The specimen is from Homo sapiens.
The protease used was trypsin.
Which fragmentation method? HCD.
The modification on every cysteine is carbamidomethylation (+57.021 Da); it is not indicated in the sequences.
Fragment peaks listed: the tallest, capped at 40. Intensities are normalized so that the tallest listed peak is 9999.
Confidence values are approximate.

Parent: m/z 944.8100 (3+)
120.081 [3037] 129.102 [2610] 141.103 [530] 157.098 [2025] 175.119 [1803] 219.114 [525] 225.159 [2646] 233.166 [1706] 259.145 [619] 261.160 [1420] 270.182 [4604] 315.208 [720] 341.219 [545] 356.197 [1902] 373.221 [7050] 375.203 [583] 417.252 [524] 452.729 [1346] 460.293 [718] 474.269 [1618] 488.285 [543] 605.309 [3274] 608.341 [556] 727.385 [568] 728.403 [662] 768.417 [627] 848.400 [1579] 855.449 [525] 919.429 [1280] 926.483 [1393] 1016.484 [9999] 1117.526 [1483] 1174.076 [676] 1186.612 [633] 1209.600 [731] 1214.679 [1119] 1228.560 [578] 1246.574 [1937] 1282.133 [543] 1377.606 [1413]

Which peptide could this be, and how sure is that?
GVLFASGQNLARQLMETPANEMTPTR
P(correct): 0.99

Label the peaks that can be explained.
- 120.081: F immonium
- 129.102: a_2
- 157.098: b_2
- 175.119: y_1
- 219.114: internal FA
- 233.166: internal LF-CO
- 259.145: y_2-NH3
- 261.160: internal LF
- 270.182: b_3
- 356.197: y_3-NH3
- 373.221: y_3
- 417.252: b_4
- 460.293: a_5
- 474.269: y_4
- 488.285: b_5
- 605.309: y_5
- 728.403: b_14 2+
- 848.400: y_7
- 919.429: y_8
- 1016.484: y_9
- 1117.526: y_10
- 1214.679: b_12
- 1228.560: y_11-H2O
- 1246.574: y_11
- 1282.133: y_23 2+
- 1377.606: y_12

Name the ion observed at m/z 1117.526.
Ion y_10 is the peak at m/z 1117.526: the last 10 residues (TPANEMTPTR), charge 1+.

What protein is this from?
Cytosol aminopeptidase (LAP3, P28838), residues 189 to 214.

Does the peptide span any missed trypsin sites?
The number of missed sites is 1: after R12.

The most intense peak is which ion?
The peak at m/z 1016.484 is y_9: the last 9 residues (PANEMTPTR), charge 1+.